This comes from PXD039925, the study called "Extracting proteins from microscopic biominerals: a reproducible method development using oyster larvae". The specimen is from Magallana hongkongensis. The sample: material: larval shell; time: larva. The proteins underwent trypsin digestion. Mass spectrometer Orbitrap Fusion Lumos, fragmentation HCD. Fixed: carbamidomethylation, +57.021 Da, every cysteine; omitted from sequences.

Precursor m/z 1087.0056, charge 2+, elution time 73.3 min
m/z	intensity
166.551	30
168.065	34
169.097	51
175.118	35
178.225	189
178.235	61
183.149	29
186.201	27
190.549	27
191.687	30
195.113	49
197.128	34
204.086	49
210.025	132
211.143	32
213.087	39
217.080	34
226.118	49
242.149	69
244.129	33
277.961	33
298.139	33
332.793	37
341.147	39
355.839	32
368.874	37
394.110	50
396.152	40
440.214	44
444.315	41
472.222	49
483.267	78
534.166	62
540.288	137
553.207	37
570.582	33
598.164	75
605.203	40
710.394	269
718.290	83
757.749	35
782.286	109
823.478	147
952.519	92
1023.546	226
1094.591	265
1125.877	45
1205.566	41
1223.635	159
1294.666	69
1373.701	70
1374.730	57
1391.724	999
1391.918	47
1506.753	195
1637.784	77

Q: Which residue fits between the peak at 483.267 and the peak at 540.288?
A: Observed difference: 57.021. Matching residue: glycine (G). Residue mass: 57.021.

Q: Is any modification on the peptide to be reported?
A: Yes. Modification list: oxidation on M4 and oxidation on M5.

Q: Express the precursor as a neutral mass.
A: Applying (m/z − 1.00728) × 2 yields 2171.997 Da.

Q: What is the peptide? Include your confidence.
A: LAGM(+15.99)M(+15.99)MDPAEAAELGLGPGGPR
Reliability: fairly high
Runners-up: LAGM(+15.99)MM(+15.99)DPAEAAELGLGPGGPR, very low; LAGMM(+15.99)M(+15.99)DPAEAAELGLGPGGPR, very low

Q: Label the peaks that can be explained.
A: 175.118 -> y1 | 483.267 -> y5 | 540.288 -> y6 | 710.394 -> y8 | 823.478 -> y9 | 952.519 -> y10 | 1094.591 -> y12 | 1223.635 -> y13 | 1294.666 -> y14 | 1391.724 -> y15 | 1506.753 -> y16 | 1637.784 -> y17 | 242.149 -> b3 | 782.286 -> b7 | 472.222 -> b5-64 | 718.290 -> b7-64 | 169.097 -> PA internal | 213.087 -> DP internal | 298.139 -> PAE internal | 394.110 -> M(+15.99)MD internal | 440.214 -> PAEAA internal

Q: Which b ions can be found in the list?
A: b3 and b7.

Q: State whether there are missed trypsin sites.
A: It has none.

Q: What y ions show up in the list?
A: y1, y5, y6, y8, y9, y10, y12, y13, y14, y15, y16 and y17.

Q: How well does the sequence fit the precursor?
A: The computed m/z is 1087.0079; the error is therefore -2.2 ppm.